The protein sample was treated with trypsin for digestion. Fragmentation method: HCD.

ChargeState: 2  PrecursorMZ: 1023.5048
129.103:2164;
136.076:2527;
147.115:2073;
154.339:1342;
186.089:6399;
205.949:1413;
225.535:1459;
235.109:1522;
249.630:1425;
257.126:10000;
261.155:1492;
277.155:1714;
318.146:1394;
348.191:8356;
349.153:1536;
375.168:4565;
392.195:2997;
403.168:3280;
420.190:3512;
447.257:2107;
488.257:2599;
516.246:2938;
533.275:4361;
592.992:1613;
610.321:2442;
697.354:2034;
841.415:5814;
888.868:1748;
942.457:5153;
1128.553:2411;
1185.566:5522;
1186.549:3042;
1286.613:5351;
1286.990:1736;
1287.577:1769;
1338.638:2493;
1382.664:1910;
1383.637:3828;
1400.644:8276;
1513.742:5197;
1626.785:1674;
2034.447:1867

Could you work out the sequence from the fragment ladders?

The precursor at m/z 1023.5048 with charge 2+ has a neutral mass of 2044.995 Da.

The y ladder begins at 19.018 (water plus a proton) and is read from the C-terminus:
y1 147.115: +128.097 = K
y? 261.155: +114.040 = possibly N, or G + G
y? 348.191: +87.036 = S
y? 447.257: +99.066 = V
y? 610.321: +163.064 = Y
y? 697.354: +87.033 = S
y? 841.415: +144.061 = maybe G + S; order not shown
y? 942.457: +101.042 = T
y? 1128.553: +186.096 = W
y? 1185.566: +57.013 = G
y? 1286.613: +101.047 = T
y? 1400.644: +114.031 = N
y? 1513.742: +113.098 = L/I
Last y -> MH+ (whole peptide): 532.26 = an open gap

The b series goes from the N-terminus, and its starting value is a proton (1.007):
b2 186.089: +185.082 = maybe A + N, or G + Q; order not shown
b3 257.126: +71.037 = A
b4 420.190: +163.064 = Y
b5 533.275: +113.085 = L/I

So far the sequence reads <185.082>AYLLNTGWT<144.061>SYVS<114.040>K, with masses in place of the unread parts. Each L may be isoleucine.

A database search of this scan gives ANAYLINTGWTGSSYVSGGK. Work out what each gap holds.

185.082 Da is AN, whose residues add up to 185.080.
144.061 Da is GS, whose residues add up to 144.053.
114.040 Da is GG, whose residues add up to 114.043.
Total: 2044.985 Da calculated, 2044.995 Da from the precursor.

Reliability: 99%
Marked peaks:
mz,ion
129.103,y(1)-H2O
136.076,imm. Y
147.115,y(1)
186.089,b(2)
235.109,internal-AY
257.126,b(3)
261.155,y(3)
277.155,internal-YL
348.191,y(4)
349.153,internal-NAY
392.195,a(4)
403.168,b(4)-NH3
420.190,b(4)
447.257,y(5)
516.246,b(5)-NH3
533.275,b(5)
610.321,y(6)
697.354,y(7)
841.415,y(9)
942.457,y(10)
1128.553,y(11)
1185.566,y(12)
1286.613,y(13)
1382.664,y(14)-H2O
1383.637,y(14)-NH3
1400.644,y(14)
1513.742,y(15)
1626.785,y(16)